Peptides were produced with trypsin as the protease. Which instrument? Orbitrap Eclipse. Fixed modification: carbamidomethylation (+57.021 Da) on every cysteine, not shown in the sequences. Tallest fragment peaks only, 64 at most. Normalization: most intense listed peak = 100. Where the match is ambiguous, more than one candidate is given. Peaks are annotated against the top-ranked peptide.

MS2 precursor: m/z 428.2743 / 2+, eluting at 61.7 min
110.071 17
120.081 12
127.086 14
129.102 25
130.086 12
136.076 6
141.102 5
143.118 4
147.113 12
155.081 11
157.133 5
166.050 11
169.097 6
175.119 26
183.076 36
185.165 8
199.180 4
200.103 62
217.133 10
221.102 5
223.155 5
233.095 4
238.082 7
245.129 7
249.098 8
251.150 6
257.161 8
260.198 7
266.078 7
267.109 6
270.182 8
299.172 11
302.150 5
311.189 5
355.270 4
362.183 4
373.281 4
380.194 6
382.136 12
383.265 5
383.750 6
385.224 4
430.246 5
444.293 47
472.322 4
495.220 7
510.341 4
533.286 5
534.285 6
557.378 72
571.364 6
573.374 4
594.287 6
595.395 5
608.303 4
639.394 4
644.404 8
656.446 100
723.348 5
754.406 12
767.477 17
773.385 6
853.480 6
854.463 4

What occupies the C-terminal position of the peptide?
That is arginine (R).

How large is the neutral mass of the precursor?
854.534 Da, calculated as (m/z − 1.00728) × 2.

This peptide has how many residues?
Its length is 8 residues.

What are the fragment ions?
175.119 -> y1 +R; 444.293 -> y4 +GLV; 557.378 -> y5 +I; 656.446 -> y6 +V; 200.103 -> b2 +AQ; 299.172 -> b3 +V; 257.161 -> y2-NH3; 767.477 -> y7-NH3; 183.076 -> b2-NH3; 270.182 -> internal VIG; 383.265 -> internal VIGL

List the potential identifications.
  AQVIGLVR (0.99)
Apparently also in the isolation window: KGPFVDEHLLK (3+, m/z 428.24): 147.113 -> y1; 260.198 -> y2; 373.281 -> y3; 430.246 -> b4; 510.341 -> y4; 754.406 -> y6; 773.385 -> b7; 853.480 -> y7